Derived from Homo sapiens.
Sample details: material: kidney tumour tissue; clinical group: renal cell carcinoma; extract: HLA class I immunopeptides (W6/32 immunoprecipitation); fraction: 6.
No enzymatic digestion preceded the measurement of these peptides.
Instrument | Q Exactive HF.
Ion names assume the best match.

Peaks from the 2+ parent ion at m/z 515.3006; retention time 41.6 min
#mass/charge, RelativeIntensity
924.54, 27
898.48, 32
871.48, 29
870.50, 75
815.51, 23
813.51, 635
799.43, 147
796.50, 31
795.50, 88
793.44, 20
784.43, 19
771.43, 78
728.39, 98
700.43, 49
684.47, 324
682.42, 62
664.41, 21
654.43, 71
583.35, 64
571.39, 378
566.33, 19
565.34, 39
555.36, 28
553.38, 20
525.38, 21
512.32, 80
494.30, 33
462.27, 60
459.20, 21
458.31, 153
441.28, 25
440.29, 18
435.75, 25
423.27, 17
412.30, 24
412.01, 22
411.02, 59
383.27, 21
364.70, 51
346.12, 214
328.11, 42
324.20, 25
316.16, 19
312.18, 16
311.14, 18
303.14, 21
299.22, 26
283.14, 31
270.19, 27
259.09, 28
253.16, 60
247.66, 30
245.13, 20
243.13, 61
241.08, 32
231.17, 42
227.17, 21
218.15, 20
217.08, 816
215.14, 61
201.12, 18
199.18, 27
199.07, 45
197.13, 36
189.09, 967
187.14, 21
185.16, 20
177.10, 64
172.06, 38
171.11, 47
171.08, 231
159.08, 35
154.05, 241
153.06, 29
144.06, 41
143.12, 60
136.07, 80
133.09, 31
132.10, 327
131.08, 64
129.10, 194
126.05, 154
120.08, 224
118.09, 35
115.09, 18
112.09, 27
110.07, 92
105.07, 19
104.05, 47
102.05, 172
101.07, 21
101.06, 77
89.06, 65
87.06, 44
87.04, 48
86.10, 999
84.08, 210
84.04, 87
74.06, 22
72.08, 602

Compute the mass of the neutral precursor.
1028.587 Da, found by subtracting 1.00728 from the m/z and multiplying the difference by 2.

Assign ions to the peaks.
mz,ion
132.10,y1
231.17,y2
458.31,y4
571.39,y5
684.47,y6
813.51,y7
217.08,b2
346.12,b3
459.20,b4
728.39,b6
364.70,b6(2+)
799.43,b7
440.29,y4-H2O
441.28,y4-NH3
795.50,y7-H2O
924.54,y8-H2O
199.07,b2-H2O
328.11,b3-H2O
189.09,a2
771.43,a7
143.12,AV-CO internal
171.11,AV internal
199.18,IL-CO internal
215.14,EI-CO internal
227.17,IL internal
241.08,EE-H2O internal
243.13,EI internal
259.09,EE internal
270.19,LR internal
383.27,ILR internal
512.32,EILR internal
72.08,imm V
84.04,imm E-H2O
86.10,imm L/I
102.05,imm E
112.09,imm R-NH3

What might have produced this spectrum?
SEEILRAVL
Certainty: very high
Alternative assignments: none in contention